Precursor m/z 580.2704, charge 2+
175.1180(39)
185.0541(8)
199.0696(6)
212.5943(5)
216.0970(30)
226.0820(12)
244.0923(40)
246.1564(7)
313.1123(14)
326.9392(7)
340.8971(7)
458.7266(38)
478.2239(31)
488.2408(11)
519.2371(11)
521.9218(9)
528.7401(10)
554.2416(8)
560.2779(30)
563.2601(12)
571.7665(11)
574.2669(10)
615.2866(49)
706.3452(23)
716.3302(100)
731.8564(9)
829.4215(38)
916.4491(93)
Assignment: NESLTHSTDR [99%]
Mods: none; Theoretical neutral mass: 1158.5265 Da; Matched intensity: 72%; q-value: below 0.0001; From protein: Palladin (PALLD, Q8WX93); Species: Homo sapiens; Peptide ends: one end was not made by the enzyme; Order not shown by the fragments: N1-E2, S7-D9
Fragment assignments: 175.1180 [y1] | 216.0970 [a2] | 226.0820 [b2-H2O] | 244.0923 [b2] | 313.1123 [b3-H2O] | 458.7266 [y8²⁺] | 478.2239 [y4] | 615.2866 [y5] | 716.3302 [y6] | 829.4215 [y7] | 916.4491 [y8]

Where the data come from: Origin (species): Homo sapiens. The protein sample was treated with trypsin for digestion. MS used: Q Exactive. Multiply charged fragments may be listed at their singly charged m/z, since the data were charge-deconvoluted.